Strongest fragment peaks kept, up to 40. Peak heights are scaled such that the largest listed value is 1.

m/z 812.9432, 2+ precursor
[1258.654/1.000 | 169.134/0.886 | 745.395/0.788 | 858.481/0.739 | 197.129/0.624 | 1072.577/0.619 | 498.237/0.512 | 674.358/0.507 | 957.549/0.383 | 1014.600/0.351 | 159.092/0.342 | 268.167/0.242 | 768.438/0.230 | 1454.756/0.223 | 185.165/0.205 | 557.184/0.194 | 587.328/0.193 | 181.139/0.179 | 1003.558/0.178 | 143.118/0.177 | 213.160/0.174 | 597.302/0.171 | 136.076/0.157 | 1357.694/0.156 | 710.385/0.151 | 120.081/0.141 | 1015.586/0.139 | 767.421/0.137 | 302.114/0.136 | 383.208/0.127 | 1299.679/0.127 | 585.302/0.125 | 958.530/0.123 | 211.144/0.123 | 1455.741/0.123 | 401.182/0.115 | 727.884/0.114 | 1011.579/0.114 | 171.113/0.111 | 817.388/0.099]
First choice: AVPVWDVLASGYVSR[Label:13C(6)]
Match confidence: 99%
Could also be: n/a
PTMs: a heavy SILAC label on R15
Molecular formula: C69[13C]6H115N19O21
Bond coverage: 11 of 14
Protein match: Epiplakin (EPPK1, P58107)
Fragment matches: [(136.076, "imm Y"), (143.118, "a2"), (159.092, "imm W"), (169.134, "int(VP-28)"), (171.113, "b2"), (181.139, "y1"), (185.165, "int(VL-28)"), (197.129, "int(VP)"), (213.160, "int(VL)"), (268.167, "b3"), (302.114, "int(WD)"), (383.208, "int(PVW)"), (401.182, "int(VWD)"), (498.237, "int(PVWD)"), (587.328, "y5"), (597.302, "int(PVWDV)"), (674.358, "y6"), (710.385, "int(PVWDVL)"), (727.884, "y13^2"), (745.395, "y7"), (767.421, "b7"), (858.481, "y8"), (957.549, "y9"), (1072.577, "y10"), (1258.654, "b12"), (1357.694, "b13"), (1454.756, "y13")]

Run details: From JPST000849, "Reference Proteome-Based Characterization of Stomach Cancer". Taxon: Homo sapiens. The sample: strain: SNU-1; material: cells; health: stomach cancer; fraction: fraction 7. The peptides result from digestion with trypsin. These are HCD spectra acquired on Q Exactive.